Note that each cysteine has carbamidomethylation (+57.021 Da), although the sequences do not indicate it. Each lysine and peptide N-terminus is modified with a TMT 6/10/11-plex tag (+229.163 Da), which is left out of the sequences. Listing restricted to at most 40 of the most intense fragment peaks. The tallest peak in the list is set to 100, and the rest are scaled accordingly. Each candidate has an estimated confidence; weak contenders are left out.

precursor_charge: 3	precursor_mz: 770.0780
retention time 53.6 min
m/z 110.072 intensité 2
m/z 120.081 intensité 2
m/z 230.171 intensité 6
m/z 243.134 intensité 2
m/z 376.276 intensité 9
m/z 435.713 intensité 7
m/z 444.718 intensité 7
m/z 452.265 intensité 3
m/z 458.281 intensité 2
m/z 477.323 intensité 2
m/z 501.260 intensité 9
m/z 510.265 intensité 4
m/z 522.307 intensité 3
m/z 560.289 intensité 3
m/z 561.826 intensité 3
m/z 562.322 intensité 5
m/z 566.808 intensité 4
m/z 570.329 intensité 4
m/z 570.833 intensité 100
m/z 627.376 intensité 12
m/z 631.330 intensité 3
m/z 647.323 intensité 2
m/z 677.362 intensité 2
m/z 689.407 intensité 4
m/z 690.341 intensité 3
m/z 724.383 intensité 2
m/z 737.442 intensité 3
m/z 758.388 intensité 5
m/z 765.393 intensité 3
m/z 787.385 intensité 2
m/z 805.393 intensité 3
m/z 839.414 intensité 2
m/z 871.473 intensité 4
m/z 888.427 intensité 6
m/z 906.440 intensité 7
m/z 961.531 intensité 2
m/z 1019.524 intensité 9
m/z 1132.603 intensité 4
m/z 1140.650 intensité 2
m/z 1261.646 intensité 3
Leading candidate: DLANDIMTLMSHTKPY (prob. 80%)
Labelled peaks:
m/z 110.072 intensité 2 (immonium H)
m/z 120.081 intensité 2 (n/a)
m/z 230.171 intensité 6 (intact tag)
m/z 243.134 intensité 2 (n/a)
m/z 376.276 intensité 9 (n/a)
m/z 435.713 intensité 7 (n/a)
m/z 444.718 intensité 7 (n/a)
m/z 452.265 intensité 3 (n/a)
m/z 458.281 intensité 2 (b2)
m/z 477.323 intensité 2 (n/a)
m/z 501.260 intensité 9 (n/a)
m/z 510.265 intensité 4 (n/a)
m/z 522.307 intensité 3 (n/a)
m/z 560.289 intensité 3 (n/a)
m/z 561.826 intensité 3 (n/a)
m/z 562.322 intensité 5 (n/a)
m/z 566.808 intensité 4 (n/a)
m/z 570.329 intensité 4 (n/a)
m/z 570.833 intensité 100 (n/a)
m/z 627.376 intensité 12 (n/a)
m/z 631.330 intensité 3 (n/a)
m/z 647.323 intensité 2 (n/a)
m/z 677.362 intensité 2 (n/a)
m/z 689.407 intensité 4 (n/a)
m/z 690.341 intensité 3 (n/a)
m/z 724.383 intensité 2 (n/a)
m/z 737.442 intensité 3 (y4)
m/z 758.388 intensité 5 (b5)
m/z 765.393 intensité 3 (n/a)
m/z 787.385 intensité 2 (n/a)
m/z 805.393 intensité 3 (n/a)
m/z 839.414 intensité 2 (n/a)
m/z 871.473 intensité 4 (b6)
m/z 888.427 intensité 6 (n/a)
m/z 906.440 intensité 7 (n/a)
m/z 961.531 intensité 2 (y6)
m/z 1019.524 intensité 9 (n/a)
m/z 1132.603 intensité 4 (n/a)
m/z 1140.650 intensité 2 (n/a)
m/z 1261.646 intensité 3 (n/a)

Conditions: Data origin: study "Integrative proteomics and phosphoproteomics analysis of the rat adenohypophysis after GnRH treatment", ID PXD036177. Species of origin: Rattus norvegicus. The digestion used trypsin. The measurements used Q Exactive HF as the mass spectrometer and HCD for fragmentation.